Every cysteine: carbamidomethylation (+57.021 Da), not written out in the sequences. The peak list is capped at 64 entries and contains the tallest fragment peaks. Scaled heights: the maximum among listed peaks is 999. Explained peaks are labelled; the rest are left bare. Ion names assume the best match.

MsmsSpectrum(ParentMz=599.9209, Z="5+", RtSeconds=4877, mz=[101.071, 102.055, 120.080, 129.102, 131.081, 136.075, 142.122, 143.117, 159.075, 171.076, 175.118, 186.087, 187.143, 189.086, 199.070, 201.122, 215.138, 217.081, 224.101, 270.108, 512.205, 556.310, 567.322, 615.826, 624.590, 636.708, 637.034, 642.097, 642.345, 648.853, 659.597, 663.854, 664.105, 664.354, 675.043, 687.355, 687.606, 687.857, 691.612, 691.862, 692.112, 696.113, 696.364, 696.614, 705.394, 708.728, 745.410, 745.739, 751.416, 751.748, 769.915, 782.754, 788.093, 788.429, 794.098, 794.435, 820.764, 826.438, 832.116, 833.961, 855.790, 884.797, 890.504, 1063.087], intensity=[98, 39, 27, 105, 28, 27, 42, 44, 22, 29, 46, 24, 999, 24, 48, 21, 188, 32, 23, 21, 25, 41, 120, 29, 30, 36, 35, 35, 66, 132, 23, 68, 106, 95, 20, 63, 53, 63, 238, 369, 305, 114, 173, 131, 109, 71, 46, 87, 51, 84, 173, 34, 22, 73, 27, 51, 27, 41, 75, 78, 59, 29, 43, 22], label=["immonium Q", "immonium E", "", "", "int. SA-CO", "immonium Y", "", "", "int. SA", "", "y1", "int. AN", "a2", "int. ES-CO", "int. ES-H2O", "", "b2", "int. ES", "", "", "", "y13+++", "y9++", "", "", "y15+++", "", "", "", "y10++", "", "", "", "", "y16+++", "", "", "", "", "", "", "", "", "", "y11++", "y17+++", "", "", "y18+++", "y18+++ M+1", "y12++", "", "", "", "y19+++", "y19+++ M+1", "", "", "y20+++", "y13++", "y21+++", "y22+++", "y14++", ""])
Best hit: TIESANQQTDKLKELYGQVLYRLER
Conf.: 0.99
Other candidates: none found
Modifications: none | Elemental formula: C131H215N37O43 | Backbone bonds with an ion: 16 of 24 | Protein's organism: Homo sapiens | Precursor neutral mass: 2994.568 Da

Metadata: The sample analysed here came from Homo sapiens. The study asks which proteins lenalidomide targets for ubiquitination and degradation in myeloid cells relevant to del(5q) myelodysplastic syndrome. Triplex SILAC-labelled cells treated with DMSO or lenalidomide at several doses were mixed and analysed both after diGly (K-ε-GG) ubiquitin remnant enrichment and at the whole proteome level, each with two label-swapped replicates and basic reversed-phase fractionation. Conditions of this sample: extract: whole proteome; method: triplex SILAC (light/medium/heavy), basic reversed-phase fractionation, Q Exactive; silac mix: light lenalidomide 1 uM, medium lenalidomide 10 uM, heavy DMSO; fraction: 23. The sample was digested using trypsin. Fragmentation = HCD.